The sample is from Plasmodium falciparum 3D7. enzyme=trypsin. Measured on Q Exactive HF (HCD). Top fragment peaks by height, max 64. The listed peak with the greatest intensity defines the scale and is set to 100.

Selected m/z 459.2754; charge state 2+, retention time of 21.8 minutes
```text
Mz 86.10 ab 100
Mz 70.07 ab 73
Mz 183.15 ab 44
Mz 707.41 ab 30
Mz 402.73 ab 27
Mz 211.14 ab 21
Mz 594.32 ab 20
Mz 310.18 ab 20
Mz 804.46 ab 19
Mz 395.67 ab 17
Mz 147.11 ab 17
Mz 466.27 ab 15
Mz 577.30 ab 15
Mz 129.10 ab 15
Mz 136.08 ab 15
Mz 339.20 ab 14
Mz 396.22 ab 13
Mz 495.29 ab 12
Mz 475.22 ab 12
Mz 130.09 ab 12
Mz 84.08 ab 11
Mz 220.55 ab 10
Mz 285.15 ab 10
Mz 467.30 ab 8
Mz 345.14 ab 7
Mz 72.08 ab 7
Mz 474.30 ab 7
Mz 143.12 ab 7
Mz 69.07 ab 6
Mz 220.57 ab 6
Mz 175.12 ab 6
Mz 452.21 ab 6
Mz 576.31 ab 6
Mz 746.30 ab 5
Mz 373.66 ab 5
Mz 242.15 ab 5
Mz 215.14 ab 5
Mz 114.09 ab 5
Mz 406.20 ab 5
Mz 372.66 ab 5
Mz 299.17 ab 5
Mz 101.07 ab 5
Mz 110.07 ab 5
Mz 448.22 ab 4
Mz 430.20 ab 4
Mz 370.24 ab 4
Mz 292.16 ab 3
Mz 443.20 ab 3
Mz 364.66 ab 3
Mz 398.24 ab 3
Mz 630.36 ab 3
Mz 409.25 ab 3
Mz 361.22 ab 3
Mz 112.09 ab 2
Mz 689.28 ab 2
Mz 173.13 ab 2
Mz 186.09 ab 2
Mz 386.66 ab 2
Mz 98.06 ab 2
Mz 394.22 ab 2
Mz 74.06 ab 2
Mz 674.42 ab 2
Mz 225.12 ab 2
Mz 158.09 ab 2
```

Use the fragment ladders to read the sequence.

The neutral mass calculated from the precursor m/z 459.2754 and charge 2+ is 916.536 Da.

y series, C-terminal end first, starting from the mass of water plus a proton (19.018):
y1 147.11: +128.09 = K
y2 310.18: +163.07 = Y
y3 409.25: +99.07 = V
y4 466.27: +57.02 = G
y5 594.32: +128.05 = Q
y6 707.41: +113.09 = L/I
y7 804.46: +97.05 = P
Difference between MH+ and the last y ion: 113.08 = L/I

The spectrum matches IPLQGVYK, whose calculated mass is 916.538 Da. Caveat: nothing in these steps tells L from I.

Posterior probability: 99%
Marked peaks: 70.07 = imm. P, 72.08 = imm. V, 84.08 = imm. K-17, 86.10 = imm. L/I, 101.07 = imm. Q, 129.10 = y1-18, 130.09 = y1-17, 136.08 = imm. Y, 147.11 = y1, 158.09 = int(QG-28), 183.15 = a2, 186.09 = int(QG), 211.14 = b2, 225.12 = y4-17(2+), 242.15 = int(LQ), 285.15 = int(QGV), 292.16 = y2-18, 299.17 = int(LQG), 310.18 = y2, 339.20 = int(PLQ), 394.22 = y7-17(2+), 396.22 = int(PLQG), 398.24 = int(LQGV), 402.73 = y7(2+), 409.25 = y3, 448.22 = int(QGVY), 466.27 = y4, 495.29 = int(PLQGV), 577.30 = y5-17, 594.32 = y5, 707.41 = y6, 804.46 = y7